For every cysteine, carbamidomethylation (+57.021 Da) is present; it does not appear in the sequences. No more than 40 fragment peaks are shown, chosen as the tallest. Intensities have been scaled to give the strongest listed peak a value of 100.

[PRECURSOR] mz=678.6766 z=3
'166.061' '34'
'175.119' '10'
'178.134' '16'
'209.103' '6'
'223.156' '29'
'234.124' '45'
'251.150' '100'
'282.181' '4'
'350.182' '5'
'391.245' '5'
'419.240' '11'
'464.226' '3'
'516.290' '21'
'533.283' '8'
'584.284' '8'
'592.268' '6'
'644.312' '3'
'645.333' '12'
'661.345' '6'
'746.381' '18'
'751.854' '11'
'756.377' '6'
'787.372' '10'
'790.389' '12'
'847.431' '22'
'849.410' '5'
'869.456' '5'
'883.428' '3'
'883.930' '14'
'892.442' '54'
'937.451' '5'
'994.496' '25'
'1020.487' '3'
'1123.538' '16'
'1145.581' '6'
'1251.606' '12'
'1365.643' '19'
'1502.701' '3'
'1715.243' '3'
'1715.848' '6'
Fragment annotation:
175.119 y(1)+
516.290 y(5)+
645.333 y(6)+
746.381 y(7)+
847.431 y(8)+
994.496 y(9)+
1123.538 y(10)+
1251.606 y(11)+
1365.643 y(12)+
1502.701 y(13)+
751.854 y(13)++
787.372 y(14)++
892.442 y(16)++
251.150 b(2)+
883.428 y(16)-H2O++
883.930 y(16)-NH3++
223.156 a(2)+
209.103 internal AH
282.181 internal PLA
419.240 internal HPLA
533.283 internal PLAHN
661.345 internal PLAHNQ
Proposed peptides:
1. LHPLAHNQEFTTEGANVR - 99%
Modified residues: none; Molecular formula: C88H136N28O28; Calculated monoisotopic mass: 2033.0079 Da; Matched intensity: 70%; Bonds covered: 12 of 17; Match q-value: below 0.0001; Protein: Beta-lactamase-like protein 2 homolog (CG12375, Q9VLS9); Location: 121-138; Measured neutral mass: 2033.008 Da

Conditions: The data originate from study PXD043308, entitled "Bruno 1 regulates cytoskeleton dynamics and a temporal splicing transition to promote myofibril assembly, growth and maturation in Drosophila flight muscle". The sample material stems from Drosophila melanogaster. Sample details: material: flight muscle. Proteins were subjected to digestion with trypsin. Instrument used: Q Exactive HF. Fragmentation used: HCD.